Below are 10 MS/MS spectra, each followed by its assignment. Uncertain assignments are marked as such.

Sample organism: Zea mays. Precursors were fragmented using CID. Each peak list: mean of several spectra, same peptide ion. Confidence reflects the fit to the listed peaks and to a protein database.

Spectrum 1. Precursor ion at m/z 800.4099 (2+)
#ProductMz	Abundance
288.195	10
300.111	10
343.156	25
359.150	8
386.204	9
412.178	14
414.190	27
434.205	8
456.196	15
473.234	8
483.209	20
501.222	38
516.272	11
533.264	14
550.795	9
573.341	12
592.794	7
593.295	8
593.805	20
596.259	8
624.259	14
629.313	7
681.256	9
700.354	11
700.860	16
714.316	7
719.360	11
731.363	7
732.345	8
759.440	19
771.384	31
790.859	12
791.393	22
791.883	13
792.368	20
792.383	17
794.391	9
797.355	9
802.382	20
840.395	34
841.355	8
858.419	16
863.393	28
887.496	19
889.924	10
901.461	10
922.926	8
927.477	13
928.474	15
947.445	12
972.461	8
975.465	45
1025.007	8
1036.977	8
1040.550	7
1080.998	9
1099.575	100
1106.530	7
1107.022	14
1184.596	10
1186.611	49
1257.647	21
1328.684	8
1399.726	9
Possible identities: {"AEAAASPDGASVWVLR": "99%"}
Mods: none
Fragment ions:
288.195  y2
300.111  internal SPD
343.156  b4
414.190  b5
473.234  a6
483.209  b6-H2O
501.222  b6
573.341  y4
593.805  y11++
629.313  y12++
700.354  y14++
700.860  y14++ isotope
759.440  y6
791.393  parent-H2O++
791.883  parent-NH3++
792.383  parent-NH3++ isotope
841.355  b10
887.496  y8
1099.575  y10
1186.611  y11
1257.647  y12
1328.684  y13
1399.726  y14

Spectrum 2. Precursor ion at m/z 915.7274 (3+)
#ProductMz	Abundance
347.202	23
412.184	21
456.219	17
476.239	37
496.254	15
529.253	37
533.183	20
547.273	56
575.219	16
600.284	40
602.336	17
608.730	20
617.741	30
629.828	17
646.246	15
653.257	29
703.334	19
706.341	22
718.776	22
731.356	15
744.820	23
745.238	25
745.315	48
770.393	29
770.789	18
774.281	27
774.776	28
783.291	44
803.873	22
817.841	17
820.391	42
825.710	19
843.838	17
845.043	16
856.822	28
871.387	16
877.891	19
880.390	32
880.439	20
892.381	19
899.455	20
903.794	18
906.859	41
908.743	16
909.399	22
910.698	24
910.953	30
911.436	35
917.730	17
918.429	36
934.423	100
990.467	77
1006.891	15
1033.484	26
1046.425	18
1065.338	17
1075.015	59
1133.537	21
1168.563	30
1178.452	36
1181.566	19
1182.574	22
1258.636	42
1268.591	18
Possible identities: {"AMNHC(cam)MFDGIGAMEFVNSWAETAR": "99%"}
Mods: carbamidomethylation on C5
Fragment ions:
347.202  y3
476.239  y4
529.253  y5-H2O
547.273  y5
608.730  b11-H2O++
617.741  b11++
653.257  b12++
718.776  b13++
745.238  b6
774.281  b14-H2O++
774.776  b14-NH3++
783.291  b14++
820.391  y7
856.822  b15++
918.429  y17-H2O++
934.423  y8
1006.891  b18++
1033.484  y9

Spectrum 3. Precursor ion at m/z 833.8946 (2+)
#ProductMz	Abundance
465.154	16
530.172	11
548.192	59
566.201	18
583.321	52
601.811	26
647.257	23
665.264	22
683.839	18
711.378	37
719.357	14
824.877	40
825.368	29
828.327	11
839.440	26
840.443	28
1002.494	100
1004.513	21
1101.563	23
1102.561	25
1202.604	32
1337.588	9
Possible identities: {"DN(deam)AYTVYQQHLASR": "90%"}
Mods: deamidation on N2
Source protein: Ferredoxin-dependent glutamate synthase, chloroplastic (GLSF, P23225)
Position in protein: 917-930
Fragment ions:
465.154  b4
548.192  b5-H2O
566.201  b5
583.321  y5
601.811  y10++
647.257  b6-H2O
665.264  b6
711.378  y6
824.877  parent-H2O++
825.368  parent-NH3++
828.327  b7
839.440  y7
840.443  y7 isotope
1002.494  y8
1101.563  y9
1102.561  y9 isotope
1202.604  y10

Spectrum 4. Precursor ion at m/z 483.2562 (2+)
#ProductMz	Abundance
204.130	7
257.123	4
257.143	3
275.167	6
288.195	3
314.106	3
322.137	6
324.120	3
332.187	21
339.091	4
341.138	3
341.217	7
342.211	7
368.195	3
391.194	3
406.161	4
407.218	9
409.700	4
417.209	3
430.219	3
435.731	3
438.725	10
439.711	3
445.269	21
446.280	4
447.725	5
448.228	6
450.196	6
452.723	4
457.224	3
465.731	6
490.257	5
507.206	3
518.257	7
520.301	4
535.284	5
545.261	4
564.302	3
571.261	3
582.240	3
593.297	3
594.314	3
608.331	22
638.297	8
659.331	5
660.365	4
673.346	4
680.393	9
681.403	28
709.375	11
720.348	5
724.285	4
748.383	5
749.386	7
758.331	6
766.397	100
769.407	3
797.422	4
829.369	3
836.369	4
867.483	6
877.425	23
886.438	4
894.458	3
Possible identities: {"AQGTYIGAGK": "99%"}
Mods: none
Fragment ions:
204.130  y2
257.123  b3
275.167  y3
322.137  internal GTY
332.187  y4
341.138  b4-NH3
438.725  y9-H2O++
445.269  y5
446.280  y5 isotope
447.725  y9++
450.196  internal QGTY
608.331  y6
709.375  y7
748.383  y8-H2O
766.397  y8
877.425  y9-NH3
894.458  y9

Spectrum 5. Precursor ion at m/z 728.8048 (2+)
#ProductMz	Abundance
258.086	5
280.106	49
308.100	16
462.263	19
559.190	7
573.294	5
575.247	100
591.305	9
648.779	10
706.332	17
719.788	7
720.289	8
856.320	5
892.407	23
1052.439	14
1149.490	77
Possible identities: {"C(cam)FPC(cam)WDEPAFK": "99%"}
Mods: carbamidomethylation on C1 and carbamidomethylation on C4
Fragment ions:
258.086  internal PC(cam)
280.106  a2
308.100  b2
462.263  y4
559.190  internal PC(cam)WD
573.294  y5-H2O
575.247  y9++
591.305  y5
648.779  y10++
706.332  y6
719.788  parent-H2O++
720.289  parent-NH3++
892.407  y7
1052.439  y8
1149.490  y9

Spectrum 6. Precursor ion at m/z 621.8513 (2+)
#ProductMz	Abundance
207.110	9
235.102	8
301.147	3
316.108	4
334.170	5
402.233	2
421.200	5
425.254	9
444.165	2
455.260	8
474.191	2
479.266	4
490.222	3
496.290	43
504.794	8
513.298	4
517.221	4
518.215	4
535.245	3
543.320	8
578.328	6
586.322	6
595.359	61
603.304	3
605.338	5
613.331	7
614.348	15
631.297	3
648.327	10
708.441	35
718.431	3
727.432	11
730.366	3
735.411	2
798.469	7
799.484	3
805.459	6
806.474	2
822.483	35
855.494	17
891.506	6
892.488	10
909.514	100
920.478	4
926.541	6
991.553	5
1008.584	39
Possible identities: {"AYVSNLVAHLR": "99%"}
Mods: none
Fragment ions:
207.110  a2
235.102  b2
301.147  internal VSN
334.170  b3
421.200  b4
425.254  y3
455.260  y8++
479.266  y4-NH3
496.290  y4
504.794  y9++
518.215  b5-NH3
535.245  b5
578.328  y5-NH3
586.322  y10++
595.359  y5
613.331  parent-NH3++
631.297  b6-NH3
648.327  b6
708.441  y6
730.366  b7-NH3
805.459  y7-NH3
806.474  y7-NH3 isotope
822.483  y7
891.506  y8-H2O
892.488  y8-NH3
909.514  y8
991.553  y9-NH3
1008.584  y9

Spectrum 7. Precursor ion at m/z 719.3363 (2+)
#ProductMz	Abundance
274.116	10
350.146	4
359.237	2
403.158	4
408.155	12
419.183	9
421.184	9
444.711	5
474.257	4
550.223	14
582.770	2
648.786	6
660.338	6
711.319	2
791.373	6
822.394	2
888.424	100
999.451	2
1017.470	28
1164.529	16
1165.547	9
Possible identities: {"AAMFEPMWDAIR": "99%"}
Mods: none
Fragment ions:
274.116  b3
350.146  internal AMF
359.237  y3
408.155  internal MFE
421.184  b4
444.711  y7++
474.257  y4
550.223  b5
582.770  y9++
660.338  y5
791.373  y6
888.424  y7
999.451  y8-H2O
1017.470  y8
1164.529  y9
1165.547  y9 isotope

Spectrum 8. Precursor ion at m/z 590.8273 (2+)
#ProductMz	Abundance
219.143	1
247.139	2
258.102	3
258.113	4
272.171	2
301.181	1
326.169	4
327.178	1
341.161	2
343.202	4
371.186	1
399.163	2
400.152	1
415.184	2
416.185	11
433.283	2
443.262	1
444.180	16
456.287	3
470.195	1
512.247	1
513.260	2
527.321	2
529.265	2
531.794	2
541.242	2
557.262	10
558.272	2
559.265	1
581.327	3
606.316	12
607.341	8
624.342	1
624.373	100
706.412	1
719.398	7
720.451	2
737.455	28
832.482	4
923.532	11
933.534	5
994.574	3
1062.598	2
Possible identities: {"DAAWLPALPAR": "99%"}
Mods: none
Fragment ions:
258.102  b3
343.202  y3
416.185  a4
444.180  b4
456.287  y4
527.321  y5
529.265  a5
557.262  b5
558.272  b5 isotope
607.341  y6-NH3
624.373  y6
737.455  y7
923.532  y8
994.574  y9

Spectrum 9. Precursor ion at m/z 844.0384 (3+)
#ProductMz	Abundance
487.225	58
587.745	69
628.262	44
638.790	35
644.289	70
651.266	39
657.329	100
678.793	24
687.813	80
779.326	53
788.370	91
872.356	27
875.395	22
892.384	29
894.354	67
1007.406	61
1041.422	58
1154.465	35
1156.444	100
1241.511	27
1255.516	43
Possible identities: {"C(cam)INVGLMSQSGQVDFDQDMTER": "90%"}
Mods: carbamidomethylation on C1
Fragment ions:
487.225  b4
628.262  y10++
651.266  y5
657.329  b6
779.326  y6
788.370  b7
875.395  b8
894.354  y7
1041.422  y8
1156.444  y9
1255.516  y10

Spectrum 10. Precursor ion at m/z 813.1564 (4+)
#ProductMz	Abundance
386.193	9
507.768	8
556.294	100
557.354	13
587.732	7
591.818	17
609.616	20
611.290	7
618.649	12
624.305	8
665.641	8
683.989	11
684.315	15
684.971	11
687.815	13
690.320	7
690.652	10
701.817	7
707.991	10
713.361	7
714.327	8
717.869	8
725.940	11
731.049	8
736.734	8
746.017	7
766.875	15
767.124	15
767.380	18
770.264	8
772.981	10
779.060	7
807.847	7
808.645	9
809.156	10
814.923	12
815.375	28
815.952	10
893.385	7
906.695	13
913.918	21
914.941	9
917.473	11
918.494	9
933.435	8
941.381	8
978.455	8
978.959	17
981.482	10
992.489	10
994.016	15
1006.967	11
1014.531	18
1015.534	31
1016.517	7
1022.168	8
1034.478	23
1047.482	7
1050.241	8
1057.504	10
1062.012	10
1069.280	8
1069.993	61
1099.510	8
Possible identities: {"ANPKPEDSVYYHPTLNPSGAPPPGKPPMYK": "60%"}
Fragment ions:
507.768  y9++
556.294  y10++
591.818  y11++
609.616  b16+++
746.017  b21+++
766.875  y28++++
767.124  y28++++ isotope
767.380  y28++++ 2nd isotope
808.645  parent-H2O++++
913.918  b16++
917.473  y8
1014.531  y9
1022.168  y28+++
1034.478  b19++
1069.993  b20++